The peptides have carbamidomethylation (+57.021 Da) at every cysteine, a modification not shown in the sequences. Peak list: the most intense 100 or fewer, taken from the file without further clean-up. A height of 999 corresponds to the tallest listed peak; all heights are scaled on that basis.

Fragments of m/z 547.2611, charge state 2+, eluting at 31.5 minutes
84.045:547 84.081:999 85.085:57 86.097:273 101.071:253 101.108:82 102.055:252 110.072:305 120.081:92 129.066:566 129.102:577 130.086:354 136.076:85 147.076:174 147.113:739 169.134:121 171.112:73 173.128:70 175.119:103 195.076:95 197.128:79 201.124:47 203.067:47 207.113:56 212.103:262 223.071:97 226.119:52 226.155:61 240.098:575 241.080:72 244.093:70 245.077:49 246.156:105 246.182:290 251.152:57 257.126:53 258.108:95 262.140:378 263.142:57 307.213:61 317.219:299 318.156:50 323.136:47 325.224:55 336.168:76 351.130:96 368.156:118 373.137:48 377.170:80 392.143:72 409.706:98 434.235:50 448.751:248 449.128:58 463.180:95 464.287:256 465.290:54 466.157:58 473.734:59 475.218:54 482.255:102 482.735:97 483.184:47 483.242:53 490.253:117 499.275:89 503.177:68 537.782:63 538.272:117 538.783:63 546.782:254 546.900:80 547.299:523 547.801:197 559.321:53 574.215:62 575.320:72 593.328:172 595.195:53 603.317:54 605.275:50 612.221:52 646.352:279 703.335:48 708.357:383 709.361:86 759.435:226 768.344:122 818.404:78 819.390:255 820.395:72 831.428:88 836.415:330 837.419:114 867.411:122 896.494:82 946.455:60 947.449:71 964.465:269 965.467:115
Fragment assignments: 84.081 -> Imm-K-NH3, 147.113 -> y1, 129.102 -> y1-H2O, 240.098 -> b2-H2O, 84.045 -> Imm-E-H2O, 708.357 -> y6, 130.086 -> y1-NH3, 836.415 -> y7, 317.219 -> y3, 246.182 -> y2, 964.465 -> y8, 464.287 -> y4, 819.390 -> y7-NH3, 101.071 -> Imm-Q, 102.055 -> a1, 593.328 -> y5, 368.156 -> b3-H2O, 965.467 -> y8 13C, 837.419 -> y7 13C, 409.706 -> y7-H2O^2, 482.735 -> y8^2, 463.180 -> internal-DEFA, 258.108 -> b2, 120.081 -> Imm-F, 709.361 -> y6 13C, 101.108 -> Imm-K, 818.404 -> y7-H2O, 392.143 -> internal-DEF, 241.080 -> b2-NH3, 820.395 -> y7-NH3 13C, 575.320 -> y5-H2O, 947.449 -> y8-NH3, 946.455 -> y8-H2O, 473.734 -> y8-H2O^2, 85.085 -> Imm-K-NH3 13C, 465.290 -> y4 13C, 483.242 -> y8^2 13C, 612.221 -> b5-H2O, 373.137 -> internal-QDE, 483.184 -> b4-H2O
Interpretation: EQQDEFAVK 99%
Modified residues: none
Calculated monoisotopic mass: 1092.5088 Da
Mass error: -1.0 ppm
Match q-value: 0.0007
Measured neutral mass: 1092.508 Da

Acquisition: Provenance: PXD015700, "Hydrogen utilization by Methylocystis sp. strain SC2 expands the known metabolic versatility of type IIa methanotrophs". Sample source (organism): Methylocystis hydrogenophila. The sample: strain: SC2; material: cells. Cleavage enzyme: trypsin. The peptides were measured on Q Exactive.